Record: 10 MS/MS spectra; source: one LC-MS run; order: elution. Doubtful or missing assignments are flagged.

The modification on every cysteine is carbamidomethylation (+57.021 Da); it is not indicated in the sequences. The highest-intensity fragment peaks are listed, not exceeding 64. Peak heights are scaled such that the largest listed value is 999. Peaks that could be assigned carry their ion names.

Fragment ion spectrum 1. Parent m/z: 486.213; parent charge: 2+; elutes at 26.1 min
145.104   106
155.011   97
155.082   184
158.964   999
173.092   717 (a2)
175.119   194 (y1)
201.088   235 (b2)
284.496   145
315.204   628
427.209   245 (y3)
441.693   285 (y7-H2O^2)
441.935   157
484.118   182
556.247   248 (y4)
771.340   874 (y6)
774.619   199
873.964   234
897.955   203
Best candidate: AETNEHDR (prob. 98%)

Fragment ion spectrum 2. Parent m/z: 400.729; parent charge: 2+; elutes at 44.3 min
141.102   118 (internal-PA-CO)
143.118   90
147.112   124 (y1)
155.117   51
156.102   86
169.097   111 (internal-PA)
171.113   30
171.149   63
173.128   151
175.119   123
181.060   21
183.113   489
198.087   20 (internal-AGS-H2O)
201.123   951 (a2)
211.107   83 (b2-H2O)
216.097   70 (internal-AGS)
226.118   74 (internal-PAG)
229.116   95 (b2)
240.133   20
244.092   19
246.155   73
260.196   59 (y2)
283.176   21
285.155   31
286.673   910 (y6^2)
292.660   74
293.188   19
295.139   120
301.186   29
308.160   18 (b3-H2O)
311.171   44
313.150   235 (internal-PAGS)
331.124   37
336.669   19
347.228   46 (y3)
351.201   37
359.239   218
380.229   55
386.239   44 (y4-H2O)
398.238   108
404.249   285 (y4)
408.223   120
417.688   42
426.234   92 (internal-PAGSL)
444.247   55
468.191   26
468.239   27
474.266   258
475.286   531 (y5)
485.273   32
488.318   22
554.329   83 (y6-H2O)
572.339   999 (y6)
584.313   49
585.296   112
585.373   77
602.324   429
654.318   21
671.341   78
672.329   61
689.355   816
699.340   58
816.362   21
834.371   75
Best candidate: EVPAGSLK (prob. 99%)

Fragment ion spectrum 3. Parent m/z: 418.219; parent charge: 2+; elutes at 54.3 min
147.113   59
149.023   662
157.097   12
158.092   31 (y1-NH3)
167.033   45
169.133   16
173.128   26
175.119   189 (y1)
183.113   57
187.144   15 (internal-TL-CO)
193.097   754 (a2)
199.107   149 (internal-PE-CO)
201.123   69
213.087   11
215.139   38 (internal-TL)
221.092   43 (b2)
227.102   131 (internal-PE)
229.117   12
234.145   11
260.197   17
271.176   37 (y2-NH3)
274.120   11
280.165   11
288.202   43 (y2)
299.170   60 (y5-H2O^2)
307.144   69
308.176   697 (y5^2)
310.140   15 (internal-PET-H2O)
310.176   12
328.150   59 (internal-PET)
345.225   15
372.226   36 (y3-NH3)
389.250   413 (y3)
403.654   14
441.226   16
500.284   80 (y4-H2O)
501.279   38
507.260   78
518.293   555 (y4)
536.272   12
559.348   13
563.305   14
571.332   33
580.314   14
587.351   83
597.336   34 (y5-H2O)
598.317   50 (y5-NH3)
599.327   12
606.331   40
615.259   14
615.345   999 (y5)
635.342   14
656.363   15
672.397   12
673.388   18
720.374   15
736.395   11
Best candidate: GYPETLR (prob. 99%)

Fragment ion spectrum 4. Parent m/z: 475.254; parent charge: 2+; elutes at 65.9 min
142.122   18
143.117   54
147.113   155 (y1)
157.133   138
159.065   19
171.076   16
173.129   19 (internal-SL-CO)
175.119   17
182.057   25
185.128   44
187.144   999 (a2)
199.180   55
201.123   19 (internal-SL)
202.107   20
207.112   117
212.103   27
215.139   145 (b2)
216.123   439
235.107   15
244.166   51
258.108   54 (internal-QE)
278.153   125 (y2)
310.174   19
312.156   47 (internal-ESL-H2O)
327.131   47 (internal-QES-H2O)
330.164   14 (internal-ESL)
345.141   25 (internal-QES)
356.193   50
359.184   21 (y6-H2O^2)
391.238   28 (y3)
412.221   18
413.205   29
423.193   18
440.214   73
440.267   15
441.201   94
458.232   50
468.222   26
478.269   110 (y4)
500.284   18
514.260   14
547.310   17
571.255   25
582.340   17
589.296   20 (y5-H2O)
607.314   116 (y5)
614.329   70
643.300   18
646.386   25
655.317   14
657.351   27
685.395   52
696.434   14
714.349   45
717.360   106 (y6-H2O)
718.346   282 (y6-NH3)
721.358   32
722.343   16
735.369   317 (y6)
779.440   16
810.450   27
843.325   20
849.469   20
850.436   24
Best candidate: TLQESLMK (prob. 99%)

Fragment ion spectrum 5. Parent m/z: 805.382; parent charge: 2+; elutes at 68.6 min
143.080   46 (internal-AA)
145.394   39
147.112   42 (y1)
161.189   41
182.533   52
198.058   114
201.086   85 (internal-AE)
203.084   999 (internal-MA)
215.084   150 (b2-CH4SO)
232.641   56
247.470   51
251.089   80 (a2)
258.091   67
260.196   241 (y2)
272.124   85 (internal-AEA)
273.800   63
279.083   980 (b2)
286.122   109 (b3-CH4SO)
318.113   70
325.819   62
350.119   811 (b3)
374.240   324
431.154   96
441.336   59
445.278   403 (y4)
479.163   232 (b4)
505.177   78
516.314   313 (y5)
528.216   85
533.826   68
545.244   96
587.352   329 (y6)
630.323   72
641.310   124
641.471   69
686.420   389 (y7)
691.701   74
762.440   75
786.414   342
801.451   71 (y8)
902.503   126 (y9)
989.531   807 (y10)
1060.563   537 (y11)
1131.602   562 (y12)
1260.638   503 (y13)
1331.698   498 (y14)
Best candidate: M[Oxidation]MAEAASTDVAAGQIK (prob. 55%); alternatively MM[Oxidation]AEAASTDVAAGQIK (prob. 45%)
The peaks do not settle the modification site.

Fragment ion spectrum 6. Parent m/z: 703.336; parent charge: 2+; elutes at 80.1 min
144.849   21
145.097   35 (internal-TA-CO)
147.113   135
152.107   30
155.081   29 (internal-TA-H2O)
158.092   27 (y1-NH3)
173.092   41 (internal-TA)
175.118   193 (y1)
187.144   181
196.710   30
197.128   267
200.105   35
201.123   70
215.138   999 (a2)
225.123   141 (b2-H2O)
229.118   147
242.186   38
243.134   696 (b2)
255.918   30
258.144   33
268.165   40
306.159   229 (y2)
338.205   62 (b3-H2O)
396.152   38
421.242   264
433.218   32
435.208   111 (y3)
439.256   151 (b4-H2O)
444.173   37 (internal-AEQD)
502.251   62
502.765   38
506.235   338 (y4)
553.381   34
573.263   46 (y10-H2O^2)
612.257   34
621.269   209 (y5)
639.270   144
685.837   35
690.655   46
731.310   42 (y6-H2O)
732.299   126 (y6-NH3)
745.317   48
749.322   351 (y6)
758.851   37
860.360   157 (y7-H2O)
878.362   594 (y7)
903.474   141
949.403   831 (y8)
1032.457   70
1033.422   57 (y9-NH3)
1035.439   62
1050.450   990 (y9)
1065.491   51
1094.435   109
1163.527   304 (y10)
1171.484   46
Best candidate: ELLTAEQDAEMR (prob. 99%)

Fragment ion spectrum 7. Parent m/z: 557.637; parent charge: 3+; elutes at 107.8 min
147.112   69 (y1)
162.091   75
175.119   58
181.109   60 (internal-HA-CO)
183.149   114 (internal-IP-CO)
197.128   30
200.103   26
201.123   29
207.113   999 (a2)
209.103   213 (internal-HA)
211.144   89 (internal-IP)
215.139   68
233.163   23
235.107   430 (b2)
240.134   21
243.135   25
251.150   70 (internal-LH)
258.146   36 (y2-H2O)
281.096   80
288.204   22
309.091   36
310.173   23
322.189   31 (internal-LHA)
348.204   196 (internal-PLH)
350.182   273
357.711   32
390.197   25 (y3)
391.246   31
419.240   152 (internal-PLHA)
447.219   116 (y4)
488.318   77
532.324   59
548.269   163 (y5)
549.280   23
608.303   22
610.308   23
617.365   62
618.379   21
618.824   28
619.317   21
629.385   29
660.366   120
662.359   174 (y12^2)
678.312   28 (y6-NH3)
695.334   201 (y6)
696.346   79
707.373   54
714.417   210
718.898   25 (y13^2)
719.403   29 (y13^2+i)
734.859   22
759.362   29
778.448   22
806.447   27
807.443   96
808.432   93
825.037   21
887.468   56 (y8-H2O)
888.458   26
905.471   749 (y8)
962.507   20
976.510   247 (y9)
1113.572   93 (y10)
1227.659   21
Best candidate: SFIPLHAPIFTGNEK (prob. 99%)

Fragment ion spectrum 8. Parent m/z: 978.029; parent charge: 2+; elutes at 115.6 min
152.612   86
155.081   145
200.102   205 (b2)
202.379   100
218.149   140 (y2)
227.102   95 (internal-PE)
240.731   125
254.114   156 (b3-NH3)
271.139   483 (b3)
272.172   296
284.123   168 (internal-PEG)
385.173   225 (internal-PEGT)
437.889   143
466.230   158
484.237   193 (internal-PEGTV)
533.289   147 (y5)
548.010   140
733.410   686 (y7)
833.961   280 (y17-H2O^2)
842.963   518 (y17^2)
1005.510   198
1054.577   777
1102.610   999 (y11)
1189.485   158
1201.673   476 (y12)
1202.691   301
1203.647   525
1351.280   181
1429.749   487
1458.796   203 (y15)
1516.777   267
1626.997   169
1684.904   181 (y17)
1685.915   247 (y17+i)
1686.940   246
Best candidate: QAAPEGTVVGAQISIDSLAK (prob. 90%)

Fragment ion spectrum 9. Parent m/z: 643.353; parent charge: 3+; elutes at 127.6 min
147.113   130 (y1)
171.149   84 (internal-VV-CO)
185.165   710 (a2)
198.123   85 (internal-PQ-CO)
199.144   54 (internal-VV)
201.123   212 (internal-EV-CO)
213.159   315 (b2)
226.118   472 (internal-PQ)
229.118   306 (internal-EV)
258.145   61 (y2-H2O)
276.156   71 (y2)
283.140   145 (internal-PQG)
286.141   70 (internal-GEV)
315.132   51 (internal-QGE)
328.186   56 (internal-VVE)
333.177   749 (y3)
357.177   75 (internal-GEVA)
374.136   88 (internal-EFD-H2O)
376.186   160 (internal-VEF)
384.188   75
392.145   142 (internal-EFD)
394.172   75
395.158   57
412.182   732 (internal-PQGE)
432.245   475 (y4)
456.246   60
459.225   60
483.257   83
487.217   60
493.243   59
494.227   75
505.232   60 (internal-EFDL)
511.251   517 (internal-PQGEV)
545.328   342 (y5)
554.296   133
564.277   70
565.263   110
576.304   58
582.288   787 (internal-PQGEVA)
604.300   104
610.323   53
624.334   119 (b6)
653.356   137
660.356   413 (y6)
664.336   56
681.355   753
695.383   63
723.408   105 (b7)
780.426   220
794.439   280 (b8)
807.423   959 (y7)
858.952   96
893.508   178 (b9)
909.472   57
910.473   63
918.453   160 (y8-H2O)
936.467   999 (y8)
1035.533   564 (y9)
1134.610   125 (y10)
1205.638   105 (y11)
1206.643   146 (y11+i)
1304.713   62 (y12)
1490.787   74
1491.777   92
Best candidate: IVPQGEVAVVEFDLVGEK (prob. 80%); alternatively IVPQGDIAVVEFDLVGEK (prob. 20%)
The fragments do not clearly separate these candidates.

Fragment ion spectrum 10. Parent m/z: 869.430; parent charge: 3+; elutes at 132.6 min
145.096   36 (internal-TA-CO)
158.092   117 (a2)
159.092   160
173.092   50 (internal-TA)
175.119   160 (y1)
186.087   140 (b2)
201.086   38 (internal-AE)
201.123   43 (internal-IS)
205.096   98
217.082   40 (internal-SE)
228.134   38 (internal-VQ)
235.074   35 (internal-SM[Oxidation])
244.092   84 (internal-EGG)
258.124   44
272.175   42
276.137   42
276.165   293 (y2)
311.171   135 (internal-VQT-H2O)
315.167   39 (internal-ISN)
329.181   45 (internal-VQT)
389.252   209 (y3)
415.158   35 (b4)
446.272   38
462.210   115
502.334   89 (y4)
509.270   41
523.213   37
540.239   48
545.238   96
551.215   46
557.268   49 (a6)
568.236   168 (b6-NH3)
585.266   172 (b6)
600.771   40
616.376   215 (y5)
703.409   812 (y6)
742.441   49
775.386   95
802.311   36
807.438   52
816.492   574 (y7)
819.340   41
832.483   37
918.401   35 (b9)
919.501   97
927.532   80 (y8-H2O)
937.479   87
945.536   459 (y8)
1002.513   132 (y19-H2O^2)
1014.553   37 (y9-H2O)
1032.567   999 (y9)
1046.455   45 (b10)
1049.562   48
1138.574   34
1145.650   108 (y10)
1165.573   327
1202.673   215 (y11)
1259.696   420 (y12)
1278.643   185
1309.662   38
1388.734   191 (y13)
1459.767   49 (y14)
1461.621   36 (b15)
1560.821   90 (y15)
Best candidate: NANDGISM[Oxidation]VQTAEGGLSEISNILTR (prob. 99%)

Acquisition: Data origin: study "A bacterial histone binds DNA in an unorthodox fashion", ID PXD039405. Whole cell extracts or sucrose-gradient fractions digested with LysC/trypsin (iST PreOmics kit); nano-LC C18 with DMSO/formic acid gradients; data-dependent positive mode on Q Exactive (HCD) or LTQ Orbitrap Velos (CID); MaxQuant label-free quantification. Cleaved with trypsin. Ion dissociation was performed by HCD.